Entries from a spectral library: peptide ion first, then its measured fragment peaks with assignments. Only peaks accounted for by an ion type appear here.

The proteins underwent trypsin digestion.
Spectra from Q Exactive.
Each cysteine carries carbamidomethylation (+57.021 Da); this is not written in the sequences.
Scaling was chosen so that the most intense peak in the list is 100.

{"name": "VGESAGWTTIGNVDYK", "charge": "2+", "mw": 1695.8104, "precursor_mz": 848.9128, "MZ": [274.103,286.140,310.175,345.141,425.202,524.269,638.314,659.315,669.298,687.308,695.335,808.416,909.462,992.503,1010.511,1196.591,1253.615,1324.653,1411.677], "relInt": [2,2,4,2,5,3,4,4,2,3,40,14,30,3,100,31,92,25,20], "ion": ["internal-GES","b3","y2","internal-GESA","y3","y4","y5","a7","b7-H2O","b7","y6","y7","y8","y9-H2O","y9","y10","y11","y12","y13"]}
Match confidence: firm

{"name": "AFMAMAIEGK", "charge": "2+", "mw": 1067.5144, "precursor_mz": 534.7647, "MZ": [86.097,104.053,120.081,129.102,175.090,185.129,191.118,203.085,204.134,219.113,251.124,274.123,279.116,315.166,333.177,334.124,350.153,387.209,405.162,446.261,517.300,648.337,719.373,850.412], "relInt": [2,4,15,2,3,1,35,5,10,20,2,7,1,12,12,4,7,2,8,17,28,68,100,80], "ion": ["L/I immonium","M immonium","F immonium","y1-H2O","internal-MA-CO","internal-AI","a2","internal-MA","y2","b2","internal-FM-CO","internal-AMA","internal-FM","y3-H2O","y3","internal-MAM","b3","internal-AMAI","internal-MAMA","y4","y5","y6","y7","y8"]}
Match confidence: firm

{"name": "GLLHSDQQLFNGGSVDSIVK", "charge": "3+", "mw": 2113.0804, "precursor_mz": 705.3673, "MZ": [246.180,376.190,393.258,421.254,431.212,431.705,440.219,446.296,453.207,468.183,487.754,496.761,508.287,561.323,605.305,623.314,660.390,723.378,733.361,747.423,751.371,804.444,851.432,861.464,879.428,958.482,964.515,975.504,992.512,1105.550,1111.587,1122.572,1139.576,1218.635,1235.654], "relInt": [1,5,1,3,1,5,6,7,2,1,2,3,2,8,2,9,9,1,5,11,22,17,5,60,100,25,10,87,58,35,4,59,16,4,6], "ion": ["y2","b7 2+","a4","b4","b8-H2O 2+","b8-NH3 2+","b8 2+","y4","internal-LHSD","internal-HSDQ","b9-H2O 2+","b9 2+","b5","y5","b6-H2O","b6","y6","a7","b7-H2O","y7","b7","y8","a8","y9","b8","y10-NH3","a9","y10","b9","y11-NH3","a10","y11","b10","y12-NH3","y12"]}
Match confidence: firm

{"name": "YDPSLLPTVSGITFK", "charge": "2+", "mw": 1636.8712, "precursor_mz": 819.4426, "MZ": [280.165,298.176,411.259,558.262,565.342,576.268,652.365,689.349,751.440,852.487,931.528,949.534,1062.620,1175.699,1262.739], "relInt": [3,5,1,3,1,3,4,5,2,2,4,100,21,4,3], "ion": ["internal-PSL-H2O","internal-PSL","internal-PSLL","b5-H2O","y5","b5","y6","b6","y7","y8","y9-H2O","y9","y10","y11","y12"]}
Match confidence: firm